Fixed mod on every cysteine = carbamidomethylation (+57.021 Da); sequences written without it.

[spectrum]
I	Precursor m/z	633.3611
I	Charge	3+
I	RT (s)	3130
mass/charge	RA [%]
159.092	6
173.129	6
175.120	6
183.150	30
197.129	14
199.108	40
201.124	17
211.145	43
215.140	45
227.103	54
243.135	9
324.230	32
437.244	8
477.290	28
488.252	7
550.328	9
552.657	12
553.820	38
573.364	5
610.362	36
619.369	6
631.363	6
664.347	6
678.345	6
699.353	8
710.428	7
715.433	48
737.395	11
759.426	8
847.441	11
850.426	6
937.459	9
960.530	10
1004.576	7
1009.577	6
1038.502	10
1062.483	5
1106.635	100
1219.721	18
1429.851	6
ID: ELPEPILPADLHEALLK
Posterior probability: 0.99
Mods: none | Calculated monoisotopic mass: 1897.0561 Da | Bond coverage: 8 of 16 | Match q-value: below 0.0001 | Observed mass: 1897.061 Da | Residues whose order the peaks leave open: E1-L2, P3-E4, P5-I6, D10-L11, E13-K17
Identified fragments:
- int LP-28, 183.150
- int PE-28, 199.108
- int LP, 211.145
- a2, 215.140
- int PE, 227.103
- b2, 243.135
- int PIL, 324.230
- int LPEP, 437.244
- int PEPIL, 550.328
- y15^3, 552.657
- y10^2, 553.820
- y5, 573.364
- y11^2, 610.362
- y6, 710.428
- y13^2, 715.433
- b9, 960.530
- y9, 1009.577
- y10, 1106.635
- y11, 1219.721
- y13, 1429.851

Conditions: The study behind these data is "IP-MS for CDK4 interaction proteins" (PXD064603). This sample is of Homo sapiens origin. Experimental condition: strain: HEK-293T; material: cells; genotype: Flag-CDK4 overexpression; treatment: anti-Flag immunoprecipitation; time: 48 h after transfection; extract: Flag M2-agarose pull-down, SDS-PAGE. Proteolysis: trypsin. Instrument used: Orbitrap Fusion Lumos. Fragmentation used: HCD.